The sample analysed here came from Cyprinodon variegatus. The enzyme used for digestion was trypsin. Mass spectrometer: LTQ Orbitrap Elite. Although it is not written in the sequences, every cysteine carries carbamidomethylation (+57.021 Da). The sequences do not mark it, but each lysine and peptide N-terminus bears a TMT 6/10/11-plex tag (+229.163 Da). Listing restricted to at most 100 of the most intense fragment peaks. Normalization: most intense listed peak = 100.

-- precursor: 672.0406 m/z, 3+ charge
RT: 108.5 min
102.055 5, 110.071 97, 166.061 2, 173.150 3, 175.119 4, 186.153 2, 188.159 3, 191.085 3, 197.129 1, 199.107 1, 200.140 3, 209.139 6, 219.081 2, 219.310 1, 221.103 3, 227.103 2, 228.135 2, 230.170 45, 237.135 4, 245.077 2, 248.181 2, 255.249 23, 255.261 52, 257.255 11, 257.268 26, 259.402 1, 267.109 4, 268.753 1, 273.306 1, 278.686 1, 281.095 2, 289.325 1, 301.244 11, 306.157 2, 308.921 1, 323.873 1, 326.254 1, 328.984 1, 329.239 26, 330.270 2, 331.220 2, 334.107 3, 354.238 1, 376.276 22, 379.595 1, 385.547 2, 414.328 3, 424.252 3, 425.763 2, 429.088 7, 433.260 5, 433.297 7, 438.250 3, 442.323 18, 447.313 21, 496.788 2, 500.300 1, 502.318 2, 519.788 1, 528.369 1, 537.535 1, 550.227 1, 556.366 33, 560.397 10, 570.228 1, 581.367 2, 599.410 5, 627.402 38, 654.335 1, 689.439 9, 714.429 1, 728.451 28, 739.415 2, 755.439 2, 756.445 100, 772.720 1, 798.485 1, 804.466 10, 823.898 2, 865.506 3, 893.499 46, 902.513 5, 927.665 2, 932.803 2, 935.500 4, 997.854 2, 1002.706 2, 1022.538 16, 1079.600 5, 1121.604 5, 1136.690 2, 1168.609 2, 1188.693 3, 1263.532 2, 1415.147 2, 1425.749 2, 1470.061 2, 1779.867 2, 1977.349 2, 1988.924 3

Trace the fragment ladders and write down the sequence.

From precursor m/z 672.0406 and charge 3+, the neutral mass comes to 2013.100 Da.

We read the y series from the C-terminus, starting from water plus a proton (19.018):
y1 376.276: +357.258 = K(+229.16)
y2 447.313: +71.037 = A
y3 560.397: +113.084 = L/I
y4 689.439: +129.042 = E
y5 804.466: +115.027 = D
y6 935.500: +131.034 = M
y7 1022.538: +87.038 = S
y8 1121.604: +99.066 = V
Final y -> MH+: 892.50 = a gap of unknown composition

b series read N-terminus first; origin at a proton (1.007):
b1 329.239: +328.232 = V with the terminal +229.16
b2 442.323: +113.084 = L/I
b3 556.366: +114.043 = N
b4 627.402: +71.036 = A
b5 756.445: +129.043 = E
b6 893.499: +137.054 = H
b8 1079.600: +186.101 = a gap that could be S + V

VINAEHVSMDELAK is the matched peptide, and its calculated mass is 2013.097 Da. Caveat: nothing in these steps tells L from I.

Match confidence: 0.99
Peak assignments:
- imm(E), 102.06
- imm(H), 110.07
- int SM-CO, 191.09
- int IN-CO, 200.14
- int HV-CO, 209.14
- int SM, 219.08
- int IN, 228.14
- cleaved tag, 230.17
- int HV, 237.14
- int DE, 245.08
- int EH, 267.11
- a1, 301.24
- b1, 329.24
- int SMD, 334.11
- y1, 376.28
- a2, 414.33
- b6-H2O++, 438.25
- b2, 442.32
- y2, 447.31
- b7++, 496.79
- a3, 528.37
- b3, 556.37
- y3, 560.40
- a4, 599.41
- b4, 627.40
- b10-H2O++, 654.34
- y4, 689.44
- a5, 728.45
- b5-NH3, 739.42
- b5, 756.45
- y5, 804.47
- a6, 865.51
- b6, 893.50
- y6, 935.50
- y7, 1022.54
- b8, 1079.60
- y8, 1121.60